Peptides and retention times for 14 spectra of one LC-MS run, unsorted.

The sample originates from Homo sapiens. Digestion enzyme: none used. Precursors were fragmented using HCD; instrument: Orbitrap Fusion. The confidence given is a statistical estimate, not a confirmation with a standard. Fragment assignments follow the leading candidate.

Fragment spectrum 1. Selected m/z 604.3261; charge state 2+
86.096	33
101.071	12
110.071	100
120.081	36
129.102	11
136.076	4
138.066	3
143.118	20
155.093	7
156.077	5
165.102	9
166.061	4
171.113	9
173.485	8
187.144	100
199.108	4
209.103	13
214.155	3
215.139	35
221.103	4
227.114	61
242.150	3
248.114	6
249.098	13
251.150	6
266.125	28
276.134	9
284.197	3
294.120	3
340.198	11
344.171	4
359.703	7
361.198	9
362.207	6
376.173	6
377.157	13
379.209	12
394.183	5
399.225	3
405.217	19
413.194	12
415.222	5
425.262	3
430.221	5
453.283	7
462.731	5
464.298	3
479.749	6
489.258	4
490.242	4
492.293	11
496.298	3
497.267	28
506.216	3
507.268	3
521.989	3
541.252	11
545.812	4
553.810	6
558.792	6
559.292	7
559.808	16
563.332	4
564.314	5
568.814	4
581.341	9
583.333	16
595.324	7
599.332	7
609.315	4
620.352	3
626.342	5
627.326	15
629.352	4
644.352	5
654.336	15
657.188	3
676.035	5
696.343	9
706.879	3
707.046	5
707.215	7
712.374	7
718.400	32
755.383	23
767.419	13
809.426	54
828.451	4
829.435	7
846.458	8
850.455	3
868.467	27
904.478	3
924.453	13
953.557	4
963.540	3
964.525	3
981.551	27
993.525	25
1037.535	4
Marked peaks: 425.262 y3 +HRL; 496.298 y4 +A; 583.333 y5 +S; 712.374 y6 +E; 809.426 y7 +P; 405.217 y7^2+; 924.453 y8 +D; 462.731 y8^2+; 1037.535 y9 +L; 171.113 b2 +GL; 284.197 b3 +L; 399.225 b4 +D; 143.118 a2; 595.324 precursor-H2O^2+; 86.096 immonium L/I; 110.071 immonium H
Peptide call: GLLDPESAHRL
Conf.: confident, 99%
Likely also present: TLFQHQIIHA/2 at m/z 604.33, with 215.139 b2; 227.114 y2; 340.198 y3; 362.207 b3; 453.283 y4; 581.341 y5; 627.326 b5; 718.400 y6; 755.383 b6; 846.458 y7; 868.467 b7; 981.551 b8; 993.525 y8
RT: 52.1 min

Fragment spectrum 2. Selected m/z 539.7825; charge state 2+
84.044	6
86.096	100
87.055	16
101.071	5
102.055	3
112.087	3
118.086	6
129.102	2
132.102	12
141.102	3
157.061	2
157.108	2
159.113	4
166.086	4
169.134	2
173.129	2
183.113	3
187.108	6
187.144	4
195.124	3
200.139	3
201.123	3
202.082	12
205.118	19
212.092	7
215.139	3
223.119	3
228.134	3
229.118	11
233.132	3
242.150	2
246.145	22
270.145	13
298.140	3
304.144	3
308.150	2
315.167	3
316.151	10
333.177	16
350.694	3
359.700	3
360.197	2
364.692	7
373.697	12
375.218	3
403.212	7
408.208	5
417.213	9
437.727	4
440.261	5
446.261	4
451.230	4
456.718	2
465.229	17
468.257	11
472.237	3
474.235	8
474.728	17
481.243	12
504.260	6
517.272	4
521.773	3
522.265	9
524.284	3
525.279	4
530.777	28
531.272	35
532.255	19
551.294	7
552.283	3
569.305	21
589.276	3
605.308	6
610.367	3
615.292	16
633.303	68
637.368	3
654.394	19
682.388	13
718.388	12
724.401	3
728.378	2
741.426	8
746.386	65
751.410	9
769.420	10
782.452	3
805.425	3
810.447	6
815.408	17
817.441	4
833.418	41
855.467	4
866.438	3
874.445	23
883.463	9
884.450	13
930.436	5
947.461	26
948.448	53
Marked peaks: 132.102 y1 +L; 246.145 y2 +N; 333.177 y3 +S; 446.261 y4 +L; 304.144 b2 +RM(ox); 403.212 b3 +V; 532.255 b4 +E; 633.303 b5 +T; 746.386 b6 +L; 373.697 b6^2+; 833.418 b7 +S; 417.213 b7^2+; 947.461 b8 +N; 474.235 b8^2+; 228.134 y2-H2O; 229.118 y2-NH3; 315.167 y3-H2O; 316.151 y3-NH3; 468.257 b4-CH4SO; 569.305 b5-CH4SO; 615.292 b5-H2O; 308.150 b5-H2O^2+; 682.388 b6-CH4SO; 728.378 b6-H2O; 364.692 b6-H2O^2+; 769.420 b7-CH4SO; 815.408 b7-H2O; 408.208 b7-H2O^2+; 883.463 b8-CH4SO; 930.436 b8-NH3; 465.229 b8-H2O^2+; 375.218 a3; 504.260 a4; 605.308 a5; 718.388 a6; 805.425 a7; 530.777 precursor-H2O^2+; 531.272 precursor-NH3^2+; 173.129 int LS-CO; 183.113 int LS-H2O; 187.144 int TL-CO; 201.123 int LS; 202.082 int SN; 215.139 int TL; 84.044 immonium E-H2O; 86.096 immonium L/I; 87.055 immonium N; 102.055 immonium E; 112.087 immonium R-NH3
Peptide call: RM(ox)VETLSNL
Conf.: confident, 99%
RT: 46.8 min

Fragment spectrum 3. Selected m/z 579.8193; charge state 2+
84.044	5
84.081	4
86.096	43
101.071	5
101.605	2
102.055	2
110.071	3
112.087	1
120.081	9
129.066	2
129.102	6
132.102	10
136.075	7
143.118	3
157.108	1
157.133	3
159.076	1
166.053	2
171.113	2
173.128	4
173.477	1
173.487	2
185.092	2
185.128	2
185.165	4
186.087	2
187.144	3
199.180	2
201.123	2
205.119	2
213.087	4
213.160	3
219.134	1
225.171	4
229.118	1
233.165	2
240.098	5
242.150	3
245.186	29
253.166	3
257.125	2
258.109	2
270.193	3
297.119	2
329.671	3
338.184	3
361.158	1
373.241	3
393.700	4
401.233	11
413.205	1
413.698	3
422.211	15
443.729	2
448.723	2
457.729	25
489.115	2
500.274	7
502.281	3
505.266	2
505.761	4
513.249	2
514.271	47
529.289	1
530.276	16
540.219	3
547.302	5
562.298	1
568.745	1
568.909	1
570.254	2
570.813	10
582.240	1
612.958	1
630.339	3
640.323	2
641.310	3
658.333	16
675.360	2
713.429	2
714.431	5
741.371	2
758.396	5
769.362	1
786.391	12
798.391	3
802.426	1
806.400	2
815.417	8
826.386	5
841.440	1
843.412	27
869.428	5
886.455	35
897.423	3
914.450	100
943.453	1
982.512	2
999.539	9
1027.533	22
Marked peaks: 132.102 y1 +L; 245.186 y2 +L; 373.241 y4 +GA; 270.193 b2 +RL; 401.233 b3 +M; 530.276 b4 +E; 658.333 b5 +Q; 329.671 b5^2+; 786.391 b6 +Q; 393.700 b6^2+; 843.412 b7 +G; 422.211 b7^2+; 914.450 b8 +A; 457.729 b8^2+; 1027.533 b9 +L; 514.271 b9^2+; 741.371 y7-NH3; 253.166 b2-NH3; 513.249 b4-NH3; 640.323 b5-H2O; 641.310 b5-NH3; 769.362 b6-NH3; 826.386 b7-NH3; 413.205 b7-H2O^2+; 413.698 b7-NH3^2+; 897.423 b8-NH3; 448.723 b8-H2O^2+; 505.266 b9-H2O^2+; 505.761 b9-NH3^2+; 502.281 a4; 630.339 a5; 758.396 a6; 815.417 a7; 886.455 a8; 999.539 a9; 570.813 precursor-H2O^2+; 129.066 int GA; 157.133 int AL-CO; 185.128 int AL; 186.087 int QG; 240.098 int EQ-H2O; 242.150 int GAL; 257.125 int QQ; 258.109 int EQ; 84.044 immonium E-H2O; 86.096 immonium L/I; 101.071 immonium Q; 102.055 immonium E; 112.087 immonium R-NH3
Peptide call: RLMEQQGALL
Conf.: confident, 99%
RT: 59.6 min

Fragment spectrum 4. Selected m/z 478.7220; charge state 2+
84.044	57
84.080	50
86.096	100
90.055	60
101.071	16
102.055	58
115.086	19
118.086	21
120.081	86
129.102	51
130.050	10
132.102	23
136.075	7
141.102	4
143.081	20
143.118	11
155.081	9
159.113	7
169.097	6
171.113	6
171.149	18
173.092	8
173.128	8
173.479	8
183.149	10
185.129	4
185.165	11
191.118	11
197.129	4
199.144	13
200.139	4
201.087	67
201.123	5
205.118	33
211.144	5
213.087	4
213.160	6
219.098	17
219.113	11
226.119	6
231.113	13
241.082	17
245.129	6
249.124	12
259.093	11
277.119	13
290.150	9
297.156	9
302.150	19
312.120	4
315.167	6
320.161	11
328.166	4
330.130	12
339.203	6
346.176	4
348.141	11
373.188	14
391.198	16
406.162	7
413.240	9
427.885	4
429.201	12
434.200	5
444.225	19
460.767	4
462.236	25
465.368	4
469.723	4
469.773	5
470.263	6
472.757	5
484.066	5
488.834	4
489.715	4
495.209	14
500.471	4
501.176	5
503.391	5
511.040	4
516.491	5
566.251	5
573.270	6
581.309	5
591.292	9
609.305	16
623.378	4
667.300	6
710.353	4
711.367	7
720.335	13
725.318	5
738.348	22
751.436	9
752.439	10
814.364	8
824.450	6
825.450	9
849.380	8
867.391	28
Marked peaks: 90.055 y1 +A; 219.098 y2 +E; 348.141 y3 +E; 495.209 y4 +F; 566.251 y5 +A; 667.300 y6 +T; 814.364 y7 +F; 143.081 b2 +AA; 290.150 b3 +F; 391.198 b4 +T; 462.236 b5 +A; 609.305 b6 +F; 738.348 b7 +E; 867.391 b8 +E; 201.087 y2-H2O; 330.130 y3-H2O; 373.188 b4-H2O; 444.225 b5-H2O; 591.292 b6-H2O; 720.335 b7-H2O; 849.380 b8-H2O; 115.086 a2; 581.309 a6; 710.353 a7; 302.150 int AFT-H2O; 320.161 int AFT; 406.162 int FEE; 84.044 immonium E-H2O; 102.055 immonium E; 120.081 immonium F
Peptide call: AAFTAFEEA
Conf.: confident, 99%
RT: 73.2 min

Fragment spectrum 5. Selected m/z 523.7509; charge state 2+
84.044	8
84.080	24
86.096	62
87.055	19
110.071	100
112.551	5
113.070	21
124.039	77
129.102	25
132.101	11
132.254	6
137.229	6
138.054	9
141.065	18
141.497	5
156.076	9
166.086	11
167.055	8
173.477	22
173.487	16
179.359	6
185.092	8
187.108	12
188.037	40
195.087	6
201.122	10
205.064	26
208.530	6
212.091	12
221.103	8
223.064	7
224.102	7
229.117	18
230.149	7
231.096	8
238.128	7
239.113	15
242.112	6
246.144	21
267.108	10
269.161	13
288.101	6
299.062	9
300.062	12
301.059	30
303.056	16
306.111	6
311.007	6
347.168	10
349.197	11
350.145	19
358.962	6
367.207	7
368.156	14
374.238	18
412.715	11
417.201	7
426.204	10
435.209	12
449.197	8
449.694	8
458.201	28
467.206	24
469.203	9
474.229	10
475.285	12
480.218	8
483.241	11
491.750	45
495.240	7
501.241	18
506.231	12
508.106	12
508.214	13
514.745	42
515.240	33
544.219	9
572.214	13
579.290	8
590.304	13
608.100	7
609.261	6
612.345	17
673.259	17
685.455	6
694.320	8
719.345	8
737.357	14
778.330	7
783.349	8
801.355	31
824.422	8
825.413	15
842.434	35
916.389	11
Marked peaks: 132.101 y1 +L; 246.144 y2 +N; 374.238 y3 +K; 475.285 y4 +T; 612.345 y5 +H; 842.434 y7 +TE; 495.240 y8^2+ +M(ox); 205.064 b2 +GM(ox); 306.111 b3 +T; 572.214 b5 +EH; 673.259 b6 +T; 801.355 b7 +K; 458.201 b8^2+ +N; 229.117 y2-NH3; 824.422 y7-H2O; 825.413 y7-NH3; 412.715 y7-H2O^2+; 141.065 b2-CH4SO; 242.112 b3-CH4SO; 288.101 b3-H2O; 508.214 b5-CH4SO; 609.261 b6-CH4SO; 737.357 b7-CH4SO; 783.349 b7-H2O; 449.197 b8-H2O^2+; 449.694 b8-NH3^2+; 544.219 a5; 491.750 precursor-CH4SO^2+; 514.745 precursor-H2O^2+; 515.240 precursor-NH3^2+; 349.197 int HTK-H2O; 350.145 int TEH-H2O; 367.207 int HTK; 368.156 int TEH; 469.203 int TEHT; 84.044 immonium E-H2O; 84.080 immonium K-NH3; 86.096 immonium L/I; 87.055 immonium N; 110.071 immonium H
Peptide call: GM(ox)TEHTKNL
Conf.: confident, 99%
RT: 19.2 min

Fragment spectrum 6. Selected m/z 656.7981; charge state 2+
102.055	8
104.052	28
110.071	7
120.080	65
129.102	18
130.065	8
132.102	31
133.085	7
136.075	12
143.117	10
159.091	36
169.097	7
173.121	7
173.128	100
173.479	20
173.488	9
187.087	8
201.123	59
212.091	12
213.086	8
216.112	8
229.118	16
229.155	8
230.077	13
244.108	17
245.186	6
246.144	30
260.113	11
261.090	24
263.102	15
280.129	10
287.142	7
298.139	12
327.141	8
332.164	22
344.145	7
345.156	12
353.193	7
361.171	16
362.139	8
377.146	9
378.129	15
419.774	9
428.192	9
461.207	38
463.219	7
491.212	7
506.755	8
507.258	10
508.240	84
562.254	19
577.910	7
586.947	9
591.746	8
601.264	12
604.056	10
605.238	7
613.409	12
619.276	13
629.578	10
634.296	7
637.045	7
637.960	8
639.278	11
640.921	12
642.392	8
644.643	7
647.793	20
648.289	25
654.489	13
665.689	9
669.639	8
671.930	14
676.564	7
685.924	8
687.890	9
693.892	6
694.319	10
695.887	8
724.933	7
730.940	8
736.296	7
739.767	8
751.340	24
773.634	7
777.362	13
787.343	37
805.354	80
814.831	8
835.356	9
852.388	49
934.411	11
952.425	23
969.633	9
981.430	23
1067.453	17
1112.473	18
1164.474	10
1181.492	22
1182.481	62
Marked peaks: 132.102 y1 +L; 246.144 y2 +N; 361.171 y3 +D; 508.240 y4 +F; 694.319 y5 +W; 751.340 y6 +G; 852.388 y7 +T; 981.430 y8 +E; 1112.473 y9 +M; 201.123 b2 +SL; 332.164 b3 +M; 461.207 b4 +E; 562.254 b5 +T; 619.276 b6 +G; 805.354 b7 +W; 952.425 b8 +F; 1067.453 b9 +D; 1181.492 b10 +N; 229.118 y2-NH3; 344.145 y3-NH3; 491.212 y4-NH3; 835.356 y7-NH3; 601.264 b6-H2O; 787.343 b7-H2O; 934.411 b8-H2O; 1164.474 b10-NH3; 173.128 a2; 777.362 a7; 647.793 precursor-H2O^2+; 648.289 precursor-NH3^2+; 216.112 int GW-CO; 230.077 int DN; 244.108 int GW; 261.090 int ME; 263.102 int FD; 345.156 int TGW; 362.139 int MET; 377.146 int FDN; 102.055 immonium E; 104.052 immonium M; 120.080 immonium F; 159.091 immonium W
Peptide call: SLMETGWFDNL
Conf.: confident, 99%
RT: 110.1 min

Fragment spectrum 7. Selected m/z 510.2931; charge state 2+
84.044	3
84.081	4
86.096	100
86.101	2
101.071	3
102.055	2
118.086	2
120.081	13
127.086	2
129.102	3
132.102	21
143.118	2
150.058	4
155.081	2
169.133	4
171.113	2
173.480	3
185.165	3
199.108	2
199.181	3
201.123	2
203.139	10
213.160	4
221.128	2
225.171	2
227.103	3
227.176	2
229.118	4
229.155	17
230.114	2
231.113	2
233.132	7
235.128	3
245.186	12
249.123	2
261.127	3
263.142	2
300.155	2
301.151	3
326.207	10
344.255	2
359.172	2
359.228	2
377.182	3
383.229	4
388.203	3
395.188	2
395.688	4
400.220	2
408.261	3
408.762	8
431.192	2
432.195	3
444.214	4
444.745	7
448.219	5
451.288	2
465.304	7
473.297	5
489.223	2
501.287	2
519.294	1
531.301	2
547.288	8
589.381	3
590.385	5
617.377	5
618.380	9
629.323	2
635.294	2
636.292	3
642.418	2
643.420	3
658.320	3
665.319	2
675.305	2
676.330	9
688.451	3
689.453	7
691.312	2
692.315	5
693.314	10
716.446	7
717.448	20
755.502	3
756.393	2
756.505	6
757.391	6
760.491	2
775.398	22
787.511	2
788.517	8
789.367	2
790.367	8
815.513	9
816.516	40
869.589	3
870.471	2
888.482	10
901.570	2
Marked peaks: 132.102 y1 +L; 245.186 y2 +L; 344.255 y3 +V; 473.297 y4 +E; 249.123 b2 +FT; 377.182 b3 +Q; 448.219 b4 +A; 547.288 b5 +V; 676.330 b6 +E; 775.398 b7 +V; 888.482 b8 +L; 227.176 y2-H2O; 231.113 b2-H2O; 359.172 b3-H2O; 431.192 b4-NH3; 658.320 b6-H2O; 757.391 b7-H2O; 870.471 b8-H2O; 221.128 a2; 519.294 a5; 501.287 precursor-H2O^2+; 300.155 int AVE; 301.151 int TQA; 400.220 int TQAV; 84.044 immonium E-H2O; 86.096 immonium L/I; 101.071 immonium Q; 102.055 immonium E; 120.081 immonium F
Peptide call: FTQAVEVLL
Conf.: confident, 99%
RT: 92.5 min

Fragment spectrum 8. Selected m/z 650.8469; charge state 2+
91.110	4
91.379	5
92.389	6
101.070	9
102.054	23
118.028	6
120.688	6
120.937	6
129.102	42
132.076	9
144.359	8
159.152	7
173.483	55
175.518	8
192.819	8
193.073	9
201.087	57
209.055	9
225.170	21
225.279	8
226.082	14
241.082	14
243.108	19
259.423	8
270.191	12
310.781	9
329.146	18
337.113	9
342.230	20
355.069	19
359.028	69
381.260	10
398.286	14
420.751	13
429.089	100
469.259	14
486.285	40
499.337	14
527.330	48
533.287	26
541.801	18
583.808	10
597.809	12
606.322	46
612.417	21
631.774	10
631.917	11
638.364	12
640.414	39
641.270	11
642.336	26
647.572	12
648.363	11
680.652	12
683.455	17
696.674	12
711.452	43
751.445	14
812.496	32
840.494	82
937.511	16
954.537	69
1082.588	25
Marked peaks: 270.191 b2 +RL; 398.286 b3 +K; 527.330 b4 +E; 640.414 b5 +I; 711.452 b6 +A; 840.494 b7 +E; 420.751 b7^2+; 954.537 b8 +N; 1082.588 b9 +Q; 541.801 b9^2+; 606.322 b10^2+ +E; 201.087 y2-H2O; 329.146 y3-H2O; 381.260 b3-NH3; 937.511 b8-NH3; 469.259 b8-NH3^2+; 533.287 b9-NH3^2+; 597.809 b10-NH3^2+; 499.337 a4; 612.417 a5; 683.455 a6; 812.496 a7; 642.336 precursor-NH3^2+; 243.108 int NQ; 101.070 immonium Q; 102.054 immonium E
Peptide call: RLKEIAENQEA
Conf.: confident, 99%
RT: 27.8 min

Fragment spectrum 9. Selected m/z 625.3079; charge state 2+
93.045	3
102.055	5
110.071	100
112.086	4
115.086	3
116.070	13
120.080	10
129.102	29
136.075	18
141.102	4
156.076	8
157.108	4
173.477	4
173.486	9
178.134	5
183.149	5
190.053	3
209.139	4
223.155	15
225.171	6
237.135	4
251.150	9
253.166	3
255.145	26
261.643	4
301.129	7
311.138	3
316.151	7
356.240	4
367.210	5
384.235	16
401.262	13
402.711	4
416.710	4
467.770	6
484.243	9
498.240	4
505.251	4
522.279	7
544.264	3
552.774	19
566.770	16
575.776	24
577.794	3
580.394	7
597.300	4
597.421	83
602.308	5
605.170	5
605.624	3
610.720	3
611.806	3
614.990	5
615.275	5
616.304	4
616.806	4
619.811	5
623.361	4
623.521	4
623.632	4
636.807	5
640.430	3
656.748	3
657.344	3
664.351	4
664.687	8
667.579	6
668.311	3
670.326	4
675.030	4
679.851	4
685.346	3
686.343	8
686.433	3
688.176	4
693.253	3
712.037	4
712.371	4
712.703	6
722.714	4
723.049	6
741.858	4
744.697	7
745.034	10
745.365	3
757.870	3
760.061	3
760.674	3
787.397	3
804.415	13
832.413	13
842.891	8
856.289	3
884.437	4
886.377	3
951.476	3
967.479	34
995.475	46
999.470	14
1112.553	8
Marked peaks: 255.145 y2 +HV; 884.437 y6; 999.470 y7 +D; 1112.553 y8 +L; 251.150 b2 +HL; 522.279 b4 +DR; 261.643 b4^2+; 685.346 b5 +Y; 832.413 b6 +F; 416.710 b6^2+; 995.475 b7 +Y; 498.240 b7^2+; 566.770 b8^2+ +H; 237.135 y2-H2O; 505.251 b4-NH3; 668.311 b5-NH3; 223.155 a2; 657.344 a5; 804.415 a6; 967.479 a7; 616.304 precursor-H2O^2+; 110.071 immonium H; 112.086 immonium R-NH3; 120.080 immonium F; 136.075 immonium Y; 616.806 precursor-H2O^2+ isotope
Peptide call: HLDRYFYHV
Conf.: confident, 99%
RT: 49.8 min

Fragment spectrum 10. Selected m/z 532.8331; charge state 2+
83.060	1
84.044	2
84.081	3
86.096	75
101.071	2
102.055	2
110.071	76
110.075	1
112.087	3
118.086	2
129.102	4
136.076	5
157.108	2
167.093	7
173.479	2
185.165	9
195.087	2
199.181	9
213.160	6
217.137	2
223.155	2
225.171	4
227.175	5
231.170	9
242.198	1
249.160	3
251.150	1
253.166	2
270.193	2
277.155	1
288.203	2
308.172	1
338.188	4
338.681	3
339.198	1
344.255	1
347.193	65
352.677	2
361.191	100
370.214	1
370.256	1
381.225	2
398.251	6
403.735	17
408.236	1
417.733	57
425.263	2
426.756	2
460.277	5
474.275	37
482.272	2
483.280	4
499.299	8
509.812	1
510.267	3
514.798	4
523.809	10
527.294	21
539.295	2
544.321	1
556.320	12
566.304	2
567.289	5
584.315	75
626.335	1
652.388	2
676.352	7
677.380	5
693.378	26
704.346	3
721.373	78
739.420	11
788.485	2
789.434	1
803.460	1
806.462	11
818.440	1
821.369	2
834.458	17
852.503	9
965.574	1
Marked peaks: 288.203 y2 +RL; 425.263 y3 +H; 652.388 y5 +QV; 739.420 y6 +S; 370.214 y6^2+; 852.503 y7 +L; 426.756 y7^2+; 213.160 b2 +VL; 408.236 y3-NH3; 185.165 a2; 84.044 immonium Q-NH3; 86.096 immonium L/I; 101.071 immonium Q; 110.071 immonium H; 112.087 immonium R-NH3
Peptide call: VLLSQVHRL
Conf.: confident, 99%
Likely also present: RLQEGHLLV/2 at m/z 532.81, with 118.086 y1; 231.170 y2; 270.193 b2; 344.255 y3; 398.251 b3; 527.294 b4; 584.315 b5; 721.373 b6; 834.458 b7
RT: 46.2 min

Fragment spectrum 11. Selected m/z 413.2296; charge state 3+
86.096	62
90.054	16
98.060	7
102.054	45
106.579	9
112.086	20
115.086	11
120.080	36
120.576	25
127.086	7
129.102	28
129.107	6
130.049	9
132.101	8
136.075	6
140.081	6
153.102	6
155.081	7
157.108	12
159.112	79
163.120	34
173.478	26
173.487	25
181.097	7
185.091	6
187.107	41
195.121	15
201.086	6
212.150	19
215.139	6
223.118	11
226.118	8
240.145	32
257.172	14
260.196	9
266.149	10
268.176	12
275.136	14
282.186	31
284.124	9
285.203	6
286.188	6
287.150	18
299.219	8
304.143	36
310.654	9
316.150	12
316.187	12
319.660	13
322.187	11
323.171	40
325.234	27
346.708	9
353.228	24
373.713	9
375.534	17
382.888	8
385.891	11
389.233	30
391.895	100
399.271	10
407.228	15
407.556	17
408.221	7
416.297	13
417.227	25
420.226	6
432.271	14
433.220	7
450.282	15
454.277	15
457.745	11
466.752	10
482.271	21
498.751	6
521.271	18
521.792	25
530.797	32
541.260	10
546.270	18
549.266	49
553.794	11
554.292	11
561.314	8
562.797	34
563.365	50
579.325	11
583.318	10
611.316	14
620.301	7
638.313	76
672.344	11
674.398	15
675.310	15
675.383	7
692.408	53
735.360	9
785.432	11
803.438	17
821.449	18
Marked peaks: 132.101 y1 +L; 260.196 y2 +K; 416.297 y3 +R; 563.365 y4 +F; 282.186 y4^2+; 692.408 y5 +E; 346.708 y5^2+; 821.449 y6 +E; 304.143 b2 +RM(ox); 417.227 b3 +I; 546.270 b4 +E; 675.310 b5 +E; 553.794 b8^2+ +FRK; 399.271 y3-NH3; 674.398 y5-H2O; 675.383 y5-NH3; 803.438 y6-H2O; 240.145 b2-CH4SO; 353.228 b3-CH4SO; 482.271 b4-CH4SO; 611.316 b5-CH4SO; 389.233 a3; 391.895 precursor-CH4SO^3+; 407.228 precursor-H2O^3+; 407.556 precursor-NH3^3+; 432.271 int FRK; 433.220 int EFR; 561.314 int EFRK; 86.096 immonium L/I; 102.054 immonium E; 112.086 immonium R-NH3; 120.080 immonium F; 554.292 b8^2+ isotope
Peptide call: RM(ox)IEEFRKL
Conf.: confident, 99%
RT: 35.9 min

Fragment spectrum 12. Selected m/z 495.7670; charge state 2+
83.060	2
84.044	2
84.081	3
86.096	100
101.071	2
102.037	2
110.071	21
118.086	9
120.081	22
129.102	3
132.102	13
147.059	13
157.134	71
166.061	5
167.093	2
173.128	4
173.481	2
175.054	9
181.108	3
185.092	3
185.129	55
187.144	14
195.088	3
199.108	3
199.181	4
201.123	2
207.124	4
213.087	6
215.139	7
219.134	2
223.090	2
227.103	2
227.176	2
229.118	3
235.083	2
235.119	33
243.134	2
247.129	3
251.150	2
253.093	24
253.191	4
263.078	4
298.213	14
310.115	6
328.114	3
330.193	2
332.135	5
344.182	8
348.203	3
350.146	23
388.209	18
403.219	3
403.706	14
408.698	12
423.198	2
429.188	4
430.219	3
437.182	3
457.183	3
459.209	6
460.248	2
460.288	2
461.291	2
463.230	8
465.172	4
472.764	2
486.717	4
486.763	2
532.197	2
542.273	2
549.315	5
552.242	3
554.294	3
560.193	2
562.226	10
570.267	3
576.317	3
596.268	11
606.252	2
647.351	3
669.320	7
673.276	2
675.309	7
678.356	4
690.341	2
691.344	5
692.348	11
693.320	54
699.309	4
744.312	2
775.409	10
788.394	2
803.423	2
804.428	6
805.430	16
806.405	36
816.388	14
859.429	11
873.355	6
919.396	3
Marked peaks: 132.102 y1 +L; 247.129 y2 +D; 344.182 y3 +P; 459.209 y4 +D; 596.268 y5 +H; 693.320 y6 +P; 806.405 y7 +L; 403.706 y7^2+; 460.248 y8^2+ +L; 185.129 b2 +AL; 298.213 b3 +L; 647.351 b6 +PHD; 859.429 b8 +PD; 430.219 b8^2+; 229.118 y2-H2O; 675.309 y6-H2O; 788.394 y7-H2O; 157.134 a2; 486.763 precursor-H2O^2+; 185.092 int DP-CO; 199.181 int LL-CO; 207.124 int PH-CO; 213.087 int DP; 227.176 int LL; 235.119 int PH; 253.093 int HD; 328.114 int DPD; 348.203 int LPH; 350.146 int PHD; 461.291 int LLPH; 463.230 int LPHD; 465.172 int HDPD; 562.226 int PHDPD; 86.096 immonium L/I; 110.071 immonium H
Peptide call: ALLPHDPDL
Conf.: confident, 99%
Likely also present: ACFDGHLEV/2 at m/z 495.72, with 118.086 y1; 175.054 b2; 554.294 y5; 669.320 y6; 744.312 b7; 816.388 y7; 873.355 b8; 919.396 y8
RT: 61.3 min

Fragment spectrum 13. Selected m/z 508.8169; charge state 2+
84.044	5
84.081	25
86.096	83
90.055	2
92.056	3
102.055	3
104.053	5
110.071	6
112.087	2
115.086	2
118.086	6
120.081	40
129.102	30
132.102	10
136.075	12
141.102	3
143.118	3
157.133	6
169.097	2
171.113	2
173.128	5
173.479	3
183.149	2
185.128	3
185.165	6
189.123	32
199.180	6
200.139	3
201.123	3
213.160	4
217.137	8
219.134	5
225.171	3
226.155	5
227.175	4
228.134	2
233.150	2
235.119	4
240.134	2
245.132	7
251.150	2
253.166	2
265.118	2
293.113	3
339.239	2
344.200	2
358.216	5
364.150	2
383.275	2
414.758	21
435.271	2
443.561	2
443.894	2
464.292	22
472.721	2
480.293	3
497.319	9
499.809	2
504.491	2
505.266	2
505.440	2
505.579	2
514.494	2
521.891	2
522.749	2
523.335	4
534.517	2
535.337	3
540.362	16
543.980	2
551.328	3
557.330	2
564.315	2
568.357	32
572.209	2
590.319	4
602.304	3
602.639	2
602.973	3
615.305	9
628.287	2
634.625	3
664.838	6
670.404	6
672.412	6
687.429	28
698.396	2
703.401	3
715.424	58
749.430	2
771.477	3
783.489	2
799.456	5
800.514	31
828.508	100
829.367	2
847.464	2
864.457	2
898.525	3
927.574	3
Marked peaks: 90.055 y1 +A; 189.123 y2 +V; 383.275 b3 +RLL; 497.319 b4 +N; 568.357 b5 +A; 715.424 b6 +F; 358.216 b6^2+; 828.508 b7 +I; 414.758 b7^2+; 927.574 b8 +V; 464.292 b8^2+; 171.113 y2-H2O; 253.166 b2-NH3; 480.293 b4-NH3; 551.328 b5-NH3; 698.396 b6-NH3; 540.362 a5; 687.429 a6; 800.514 a7; 499.809 precursor-H2O^2+; 185.165 int IV-CO; 199.180 int LL-CO; 200.139 int LN-CO; 213.160 int IV; 227.175 int LL; 228.134 int LN; 86.096 immonium L/I; 112.087 immonium R-NH3; 120.081 immonium F
Peptide call: RLLNAFIVA
Conf.: confident, 99%
RT: 81.1 min

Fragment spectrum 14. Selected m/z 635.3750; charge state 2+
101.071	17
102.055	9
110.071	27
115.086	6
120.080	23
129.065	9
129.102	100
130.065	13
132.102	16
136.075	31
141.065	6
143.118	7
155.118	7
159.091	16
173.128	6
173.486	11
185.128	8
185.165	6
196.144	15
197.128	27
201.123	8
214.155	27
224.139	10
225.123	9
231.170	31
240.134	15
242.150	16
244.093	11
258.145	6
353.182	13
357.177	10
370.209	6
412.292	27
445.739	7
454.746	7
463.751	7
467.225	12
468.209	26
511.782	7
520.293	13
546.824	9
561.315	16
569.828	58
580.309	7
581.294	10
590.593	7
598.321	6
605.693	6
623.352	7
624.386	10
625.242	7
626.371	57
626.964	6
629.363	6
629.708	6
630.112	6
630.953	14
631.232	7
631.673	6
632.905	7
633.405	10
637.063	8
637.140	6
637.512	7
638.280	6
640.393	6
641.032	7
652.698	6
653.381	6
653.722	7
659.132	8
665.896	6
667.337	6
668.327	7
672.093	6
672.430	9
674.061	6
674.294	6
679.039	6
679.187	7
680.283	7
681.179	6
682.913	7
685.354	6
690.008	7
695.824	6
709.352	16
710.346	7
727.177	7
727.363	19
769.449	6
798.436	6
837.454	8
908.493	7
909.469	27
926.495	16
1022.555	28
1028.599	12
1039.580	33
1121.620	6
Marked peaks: 132.102 y1 +L; 231.170 y2 +V; 672.430 y6; 1028.599 y9 +QDL; 242.150 b2 +QL; 370.209 b3 +Q; 598.321 b5 +DL; 727.363 b6 +E; 926.495 b8 +KA; 463.751 b8^2+; 1039.580 b9 +L; 520.293 b9^2+; 569.828 b10^2+ +V; 224.139 b2-H2O; 225.123 b2-NH3; 353.182 b3-NH3; 467.225 b4-H2O; 468.209 b4-NH3; 580.309 b5-H2O; 581.294 b5-NH3; 709.352 b6-H2O; 837.454 b7-H2O; 908.493 b8-H2O; 909.469 b8-NH3; 454.746 b8-H2O^2+; 1022.555 b9-NH3; 511.782 b9-NH3^2+; 1121.620 b10-NH3; 561.315 b10-NH3^2+; 101.071 a1; 214.155 a2; 626.371 precursor-H2O^2+; 185.128 int AL; 240.134 int EK-H2O; 244.093 int QD; 258.145 int EK; 357.177 int LQD; 412.292 int KALV; 102.055 immonium E
Peptide call: QLQDLEKALVL
Conf.: confident, 99%
RT: 87.9 min